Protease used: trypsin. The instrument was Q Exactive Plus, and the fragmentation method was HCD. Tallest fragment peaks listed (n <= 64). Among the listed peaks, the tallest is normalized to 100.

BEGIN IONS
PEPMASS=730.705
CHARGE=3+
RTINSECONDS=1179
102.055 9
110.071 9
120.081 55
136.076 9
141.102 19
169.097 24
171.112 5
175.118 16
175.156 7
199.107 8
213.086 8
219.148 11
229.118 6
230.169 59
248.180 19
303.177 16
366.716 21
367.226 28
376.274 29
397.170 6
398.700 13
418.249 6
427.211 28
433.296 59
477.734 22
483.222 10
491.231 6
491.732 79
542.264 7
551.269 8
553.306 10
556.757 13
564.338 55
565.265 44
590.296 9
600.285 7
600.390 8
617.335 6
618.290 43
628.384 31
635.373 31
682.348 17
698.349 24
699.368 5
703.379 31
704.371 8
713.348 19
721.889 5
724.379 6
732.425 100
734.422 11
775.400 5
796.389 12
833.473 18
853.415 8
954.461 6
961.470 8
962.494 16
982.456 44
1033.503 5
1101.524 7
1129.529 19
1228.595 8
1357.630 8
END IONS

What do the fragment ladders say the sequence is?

The neutral mass calculated from the precursor m/z 730.705 and charge 3+ is 2189.093 Da.

y series read C-terminus first; origin at water plus a proton (19.018):
y1 376.274: +357.256 = K(+229.16)
y2 433.296: +57.022 = G
y3 564.338: +131.042 = M
y4 635.373: +71.035 = A
y5 732.425: +97.052 = P
y6 833.473: +101.048 = T
The whole peptide (MH+) lies 1356.63 above the last y ion, matching an open gap

Beginning at a proton (1.007), read the b ions from the N-terminus:
b1 367.226: +366.219 = H with the terminal +229.16
b2 553.306: +186.080 = W
b3 682.348: +129.042 = E
b4 796.389: +114.041 = N
b5 853.415: +57.026 = G
b6 982.456: +129.041 = E
b7 1129.529: +147.073 = F
b8 1228.595: +99.066 = V
b9 1357.630: +129.035 = E

Calculated mass 2189.098 Da; matched peptide (tmt)-HWENGEFVETPAMGK(tmt).

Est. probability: 99%
Ion assignments: 376.27 -> y1, 433.30 -> y2, 564.34 -> y3, 635.37 -> y4, 732.43 -> y5, 366.72 -> y5(2+), 833.47 -> y6, 367.23 -> b1, 553.31 -> b2, 682.35 -> b3, 796.39 -> b4, 398.70 -> b4(2+), 853.42 -> b5, 427.21 -> b5(2+), 982.46 -> b6, 491.73 -> b6(2+), 1129.53 -> b7, 565.27 -> b7(2+), 1228.60 -> b8, 1357.63 -> b9, 483.22 -> b6-17(2+), 556.76 -> b7-17(2+), 954.46 -> a6, 1101.52 -> a7, 141.10 -> int(PA-28), 169.10 -> int(PA), 171.11 -> int(TP-28), 199.11 -> int(TP), 229.12 -> int(VE), 102.06 -> imm. E, 110.07 -> imm. H, 120.08 -> imm. F, 230.17 -> tag ion